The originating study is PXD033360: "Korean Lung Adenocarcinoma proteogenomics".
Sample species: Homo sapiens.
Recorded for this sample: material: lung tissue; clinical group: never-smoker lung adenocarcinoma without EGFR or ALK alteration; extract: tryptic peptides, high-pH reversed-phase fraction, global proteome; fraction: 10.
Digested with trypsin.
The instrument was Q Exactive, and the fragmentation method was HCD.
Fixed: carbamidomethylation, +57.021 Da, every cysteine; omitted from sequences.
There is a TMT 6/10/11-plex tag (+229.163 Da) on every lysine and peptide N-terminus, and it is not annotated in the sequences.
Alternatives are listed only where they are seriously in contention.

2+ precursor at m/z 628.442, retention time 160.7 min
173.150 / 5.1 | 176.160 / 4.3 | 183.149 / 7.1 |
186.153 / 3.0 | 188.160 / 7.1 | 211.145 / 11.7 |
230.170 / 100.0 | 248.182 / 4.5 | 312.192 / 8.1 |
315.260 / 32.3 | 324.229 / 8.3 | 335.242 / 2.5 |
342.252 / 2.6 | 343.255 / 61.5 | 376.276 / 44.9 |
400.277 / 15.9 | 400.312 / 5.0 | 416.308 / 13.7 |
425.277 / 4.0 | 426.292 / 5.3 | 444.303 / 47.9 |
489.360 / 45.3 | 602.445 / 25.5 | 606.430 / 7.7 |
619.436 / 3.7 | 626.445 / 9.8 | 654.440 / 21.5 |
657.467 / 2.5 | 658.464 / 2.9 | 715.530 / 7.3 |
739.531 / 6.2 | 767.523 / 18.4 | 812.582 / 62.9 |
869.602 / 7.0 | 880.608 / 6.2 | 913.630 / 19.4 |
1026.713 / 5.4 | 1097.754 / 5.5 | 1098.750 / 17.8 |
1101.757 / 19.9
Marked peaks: internal-PL-CO = 183.15, internal-PL = 211.15, intact tag = 230.17, internal-TPL = 312.19, a(1) = 315.26, internal-PLI = 324.23, b(1) = 343.26, y(1) = 376.28, a(2) = 416.31, internal-TPLI = 425.28, b(2)-H2O = 426.29, b(2) = 444.30, y(2) = 489.36, y(3) = 602.45, prec-H2O++ = 619.44, a(4) = 626.45, b(4) = 654.44, y(4) = 715.53, a(5) = 739.53, b(5) = 767.52, y(5) = 812.58, b(6) = 880.61, y(6) = 913.63
Plausible peptides: {"LTPLILK": 0.90}
Chemical formula: C55[13C]8H112N10[15N]2O13 | Calculated monoisotopic mass: 1254.8681 Da | Intensity explained: 83%